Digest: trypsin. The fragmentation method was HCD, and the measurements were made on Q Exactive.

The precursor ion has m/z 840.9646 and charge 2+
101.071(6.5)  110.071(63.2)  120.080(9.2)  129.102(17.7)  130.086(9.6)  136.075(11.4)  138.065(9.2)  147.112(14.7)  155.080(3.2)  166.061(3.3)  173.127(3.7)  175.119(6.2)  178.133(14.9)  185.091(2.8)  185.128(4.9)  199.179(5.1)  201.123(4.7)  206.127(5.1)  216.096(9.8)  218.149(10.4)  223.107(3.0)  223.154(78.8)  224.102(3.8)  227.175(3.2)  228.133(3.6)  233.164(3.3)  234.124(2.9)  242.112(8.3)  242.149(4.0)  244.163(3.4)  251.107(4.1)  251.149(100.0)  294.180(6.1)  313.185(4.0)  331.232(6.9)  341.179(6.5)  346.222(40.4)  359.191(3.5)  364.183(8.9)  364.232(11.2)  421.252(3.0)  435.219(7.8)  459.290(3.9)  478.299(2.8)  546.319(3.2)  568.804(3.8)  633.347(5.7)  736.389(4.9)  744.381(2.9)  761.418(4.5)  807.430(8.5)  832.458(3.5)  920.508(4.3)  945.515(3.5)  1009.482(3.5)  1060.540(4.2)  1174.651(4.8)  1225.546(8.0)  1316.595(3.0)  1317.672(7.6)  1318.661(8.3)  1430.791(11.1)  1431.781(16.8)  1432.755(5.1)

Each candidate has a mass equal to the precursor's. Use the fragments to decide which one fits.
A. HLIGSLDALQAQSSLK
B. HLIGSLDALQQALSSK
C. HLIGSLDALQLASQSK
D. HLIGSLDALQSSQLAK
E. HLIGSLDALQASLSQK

Candidate D.

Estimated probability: 99%
Identified fragments: 147.112 = y1; 218.149 = y2; 331.232 = y3; 459.290 = y4; 546.319 = y5; 633.347 = y6; 761.418 = y7; 251.149 = b2; 364.232 = b3; 421.252 = b4; 736.389 = b7; 807.430 = b8; 920.508 = b9; 129.102 = y1-H2O; 130.086 = y1-NH3; 201.123 = y2-NH3; 744.381 = y7-NH3; 346.222 = b3-H2O; 223.154 = a2; 185.128 = int(AL); 199.179 = int(LI-CO); 216.096 = int(QS); 227.175 = int(LI); 242.149 = int(LQ); 313.185 = int(ALQ); 101.071 = immonium Q; 110.071 = immonium H